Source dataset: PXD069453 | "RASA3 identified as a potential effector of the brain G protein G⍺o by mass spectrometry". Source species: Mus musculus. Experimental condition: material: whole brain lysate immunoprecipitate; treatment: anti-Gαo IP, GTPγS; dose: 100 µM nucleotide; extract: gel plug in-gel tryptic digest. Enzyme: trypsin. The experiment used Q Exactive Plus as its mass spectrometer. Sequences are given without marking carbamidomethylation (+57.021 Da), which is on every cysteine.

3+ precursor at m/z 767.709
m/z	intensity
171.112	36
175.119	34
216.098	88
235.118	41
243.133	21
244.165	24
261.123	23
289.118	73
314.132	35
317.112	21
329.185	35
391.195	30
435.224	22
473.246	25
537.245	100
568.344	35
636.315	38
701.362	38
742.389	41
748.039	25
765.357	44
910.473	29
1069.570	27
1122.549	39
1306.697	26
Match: TNLYIHPAPDLATEEVSQM(ox)R 99%
Calculated monoisotopic mass: 2300.1107 Da
Bonds covered: 10 of 19
Taxon: Mus musculus
Neutral mass: 2300.105 Da
Residues the ladder does not order: T1-N2, Y4-H6, P7-A8, P9-D10, L11-A12, T13-E14, S17-M19
Labelled peaks: {"y4": 537.245, "b2": 216.098, "y6": 765.357, "internal-HP": 235.118, "b6": 742.389, "b10": 1122.549, "y6-CH4SO": 701.362, "y5": 636.315, "b3": 329.185, "y1": 175.119, "internal-NLY": 391.195, "b8": 910.473, "b12": 1306.697, "y4-CH4SO": 473.246}